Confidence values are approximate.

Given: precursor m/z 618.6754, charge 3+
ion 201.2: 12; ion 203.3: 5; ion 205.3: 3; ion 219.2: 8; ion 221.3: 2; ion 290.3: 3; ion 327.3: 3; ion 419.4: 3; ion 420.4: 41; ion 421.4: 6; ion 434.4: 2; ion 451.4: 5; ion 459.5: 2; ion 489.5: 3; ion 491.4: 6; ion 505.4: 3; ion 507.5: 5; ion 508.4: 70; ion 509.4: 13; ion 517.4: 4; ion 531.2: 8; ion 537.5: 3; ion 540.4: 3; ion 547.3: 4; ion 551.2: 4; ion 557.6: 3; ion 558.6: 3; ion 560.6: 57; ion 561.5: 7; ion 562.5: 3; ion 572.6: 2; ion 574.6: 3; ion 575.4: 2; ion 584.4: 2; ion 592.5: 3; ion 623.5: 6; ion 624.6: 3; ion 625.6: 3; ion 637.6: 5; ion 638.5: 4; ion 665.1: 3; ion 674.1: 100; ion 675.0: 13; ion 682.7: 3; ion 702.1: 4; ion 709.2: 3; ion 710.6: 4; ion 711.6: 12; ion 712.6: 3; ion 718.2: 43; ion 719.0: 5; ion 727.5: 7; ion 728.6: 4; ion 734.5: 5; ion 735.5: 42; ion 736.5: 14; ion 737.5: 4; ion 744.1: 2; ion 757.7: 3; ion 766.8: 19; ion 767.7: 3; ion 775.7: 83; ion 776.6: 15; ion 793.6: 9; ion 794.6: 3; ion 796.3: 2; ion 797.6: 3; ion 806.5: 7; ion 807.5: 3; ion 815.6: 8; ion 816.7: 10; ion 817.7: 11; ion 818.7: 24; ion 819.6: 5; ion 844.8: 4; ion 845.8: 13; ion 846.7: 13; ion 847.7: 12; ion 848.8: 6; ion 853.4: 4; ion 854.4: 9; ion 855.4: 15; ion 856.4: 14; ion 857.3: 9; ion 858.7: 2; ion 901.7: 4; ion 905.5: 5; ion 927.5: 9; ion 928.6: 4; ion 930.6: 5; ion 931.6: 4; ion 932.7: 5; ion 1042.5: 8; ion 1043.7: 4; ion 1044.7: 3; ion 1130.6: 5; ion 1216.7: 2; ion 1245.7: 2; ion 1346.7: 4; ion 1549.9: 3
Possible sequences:
1) (+304.21)-DAEDAVRGLDGK(+304.21) (99%)
Elemental formula: C64[13C]14H132N22[15N]2O27
Error: -3.3 ppm
Explained intensity: 45%
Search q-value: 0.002
Neutral mass: 1853.004 Da
Residues whose order the peaks leave open: A2-D4
Fragment matches:
y1+ 451.4
y2+ 508.4
y3+ 623.5
y4+ 736.5
y5+ 793.6
y8++ 560.6
y11++ 718.2
b1+ 420.4
b4+ 735.5
b5+ 806.5
b6+ 905.5
b10+ 1346.7
b10++ 674.1
y9-H2O+ 1216.7
a3+ 592.5
b1+ isotope 421.4
y2+ isotope 509.4
y3+ isotope 624.6
y4+ isotope 737.5
y5+ isotope 794.6
b5+ isotope 807.5

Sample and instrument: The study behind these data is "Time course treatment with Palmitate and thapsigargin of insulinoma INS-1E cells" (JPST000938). Species of origin: Rattus rattus. Sample details: material: INS-1E insulinoma cells; strain: INS-1E. Digestion enzyme: trypsin. Acquisition details: instrument LTQ Orbitrap Velos, fragmentation CID. Fragment m/z values are accurate only to about 0.5.